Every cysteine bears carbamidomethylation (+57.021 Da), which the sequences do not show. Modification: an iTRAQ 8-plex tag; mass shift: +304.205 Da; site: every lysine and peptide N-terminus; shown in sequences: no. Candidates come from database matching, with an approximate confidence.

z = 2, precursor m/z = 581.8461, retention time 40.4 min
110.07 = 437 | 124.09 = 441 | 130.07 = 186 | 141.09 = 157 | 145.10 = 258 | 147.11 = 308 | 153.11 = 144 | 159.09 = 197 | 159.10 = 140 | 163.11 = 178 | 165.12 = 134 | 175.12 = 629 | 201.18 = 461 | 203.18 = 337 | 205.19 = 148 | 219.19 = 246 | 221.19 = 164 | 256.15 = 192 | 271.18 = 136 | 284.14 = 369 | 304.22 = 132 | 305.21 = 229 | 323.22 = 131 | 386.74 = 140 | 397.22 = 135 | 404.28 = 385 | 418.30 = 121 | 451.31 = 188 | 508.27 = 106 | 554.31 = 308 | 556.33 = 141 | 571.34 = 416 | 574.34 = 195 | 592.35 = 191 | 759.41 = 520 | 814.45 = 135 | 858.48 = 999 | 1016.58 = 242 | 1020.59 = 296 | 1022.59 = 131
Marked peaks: 175.12 (y1+); 571.34 (y4+); 759.41 (y6+); 404.28 (b1+); 592.35 (b3+); 271.18 (y2-NH3+); 554.31 (y4-NH3+); 574.34 (b3-H2O+); 397.22 (internal PWL); 159.09 (Imm-W)
Best hit: VSTPWLR (favoured)
Precursor neutral mass: 1161.678 Da

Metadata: The sample comes from Capra hircus. Conditions of this sample: strain: Anhui white goat; material: ovary; itraq mix: prepubertal and pubertal ovaries. Cleaved with trypsin. Measurements were performed with Q Exactive HF as the instrument.